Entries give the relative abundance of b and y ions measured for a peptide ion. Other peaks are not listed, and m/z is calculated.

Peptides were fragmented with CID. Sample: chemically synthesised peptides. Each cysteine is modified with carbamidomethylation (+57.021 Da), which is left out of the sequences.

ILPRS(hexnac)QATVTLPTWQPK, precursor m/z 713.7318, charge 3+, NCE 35
969.536|100 <b7>
970.536|37 <y8>
756.404|31 <y6>
957.010|18 <y15^2+>
378.706|5 <y6^2+>
869.488|4 <y7>
635.854|3 <b10^2+>
692.396|3 <b11^2+>
585.330|2 <b9^2+>
435.248|1 <y7^2+>
535.306|1 <y9^2+>

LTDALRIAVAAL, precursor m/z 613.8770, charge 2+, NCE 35
548.330|100 <b11^2+>
512.811|52 <b10^2+>
953.578|51 <b9>
854.509|38 <b8>
1024.615|22 <b10>
373.245|14 <y4>
274.176|10 <y3>
514.287|10 <b5>
557.366|9 <y6>
203.139|8 <y2>
477.293|8 <b9^2+>
670.388|7 <b6>
783.472|7 <b7>
713.467|6 <y7>
1095.652|6 <b11>
826.551|4 <y8>
401.203|3 <b4>
427.758|3 <b8^2+>
444.282|3 <y5>
1012.615|3 <y10>
215.139|2 <b2>
357.237|2 <y7^2+>
392.240|2 <b7^2+>
413.779|2 <y8^2+>
449.298|2 <y9^2+>
897.588|2 <y9>

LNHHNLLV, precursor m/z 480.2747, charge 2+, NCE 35
421.735|100 <b7^2+>
365.193|27 <b3>
729.379|14 <b6>
231.170|6 <y2>
732.415|3 <y6>
842.463|3 <b7>
616.295|2 <b5>
228.134|1 <b2>
308.651|1 <b5^2+>
423.733|1 <y7^2+>
502.252|1 <b4>

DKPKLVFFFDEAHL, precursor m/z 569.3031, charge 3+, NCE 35
787.904|100 <b13^2+>
731.336|57 <y6>
584.267|17 <y5>
878.404|12 <y7>
619.316|10 <y10^2+>
439.706|8 <y7^2+>
469.277|8 <b4>
488.287|8 <b8^2+>
513.240|8 <y8^2+>
683.364|7 <y11^2+>
828.498|7 <b7>
366.172|6 <y6^2+>
681.429|6 <b6>
1025.473|5 <y8>
244.129|4 <b2>
340.198|4 <y3>
414.753|4 <b7^2+>
719.374|4 <b12^2+>
975.566|4 <b8>
269.161|2 <y2>
341.182|2 <b3>
582.361|1 <b5>

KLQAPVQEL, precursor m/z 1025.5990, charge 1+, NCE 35
585.324|100 <y5>
894.504|86 <b8>
656.361|68 <y6>
441.282|41 <b4>
765.462|39 <b7>
637.403|36 <b6>
897.504|12 <y8>
784.420|9 <y7>
389.203|8 <y3>
370.245|4 <b3>
538.335|3 <b5>
488.271|2 <y4>

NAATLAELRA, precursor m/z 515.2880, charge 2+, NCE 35
471.256|100 <b5>
559.320|17 <y5>
773.452|16 <y7>
784.420|15 <b8>
672.404|12 <y6>
844.489|10 <y8>
488.283|8 <y4>
358.172|7 <b4>
186.087|6 <b2>
257.124|6 <b3>
246.156|5 <y2>
359.240|5 <y3>
542.293|3 <b6>
671.336|2 <b7>
422.748|1 <y8^2+>
458.267|1 <y9^2+>

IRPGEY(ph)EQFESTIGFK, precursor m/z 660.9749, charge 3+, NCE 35
652.366|100 <y6>
600.758|86 <b9^2+>
527.224|78 <b8^2+>
781.409|60 <y7>
856.366|55 <y14^2+>
928.477|50 <y8>
464.287|27 <y4>
528.772|22 <y9^2+>
917.906|20 <b15^2+>
925.382|19 <b7>
1053.440|19 <b8>
844.372|18 <b14^2+>
270.192|17 <b2>
708.795|17 <b11^2+>
351.203|16 <y3>
565.334|15 <y5>
463.194|14 <b7^2+>
593.293|13 <y10^2+>
553.309|11 <b5>
815.861|11 <b13^2+>
796.339|9 <b6>
759.319|8 <b12^2+>
807.840|8 <y13^2+>
1056.536|6 <y9>
294.181|5 <y2>
398.673|5 <b6^2+>
326.687|4 <y6^2+>
367.245|4 <b3>
934.417|4 <y15^2+>
277.158|3 <b5^2+>
714.808|3 <y11^2+>
1200.509|3 <b9>
391.208|2 <y7^2+>
665.279|2 <b10^2+>
212.637|1 <b4^2+>
424.267|1 <b4>
779.329|1 <y12^2+>